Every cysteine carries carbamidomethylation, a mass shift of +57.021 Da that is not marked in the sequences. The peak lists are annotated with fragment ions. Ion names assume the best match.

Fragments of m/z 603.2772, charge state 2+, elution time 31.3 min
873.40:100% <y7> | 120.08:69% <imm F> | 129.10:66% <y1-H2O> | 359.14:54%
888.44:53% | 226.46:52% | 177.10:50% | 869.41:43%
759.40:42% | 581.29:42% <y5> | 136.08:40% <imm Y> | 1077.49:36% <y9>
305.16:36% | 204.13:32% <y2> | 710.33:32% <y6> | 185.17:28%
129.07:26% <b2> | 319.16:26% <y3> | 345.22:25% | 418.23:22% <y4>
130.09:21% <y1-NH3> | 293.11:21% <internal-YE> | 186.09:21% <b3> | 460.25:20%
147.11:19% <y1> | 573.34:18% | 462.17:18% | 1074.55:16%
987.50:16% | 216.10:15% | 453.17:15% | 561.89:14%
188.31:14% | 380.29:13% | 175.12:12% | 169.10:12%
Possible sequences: {"GAGFYEYVDGK": "near certain"}
Modifications: none | Elemental formula: C56H76N12O18 | Monoisotopic mass: 1204.5401 Da | Precursor mass error: -0.2 ppm | Bond coverage: 9 of 10

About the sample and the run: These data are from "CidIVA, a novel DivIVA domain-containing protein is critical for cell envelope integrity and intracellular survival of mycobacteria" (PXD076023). FLAG immunoprecipitation from cell lysates; reduction with TCEP, alkylation with iodoacetamide, trypsin digestion 16 h at 37 °C, C18 cleanup; LC-MS/MS on Orbitrap, Proteome Discoverer results. Recorded for this sample: organism: Mycobacterium smegmatis; material: cell lysate immunoprecipitate; treatment: anti-FLAG pull-down; time: 12 h growth. Proteins were cut into peptides with trypsin. Measured on orbitrap (HCD).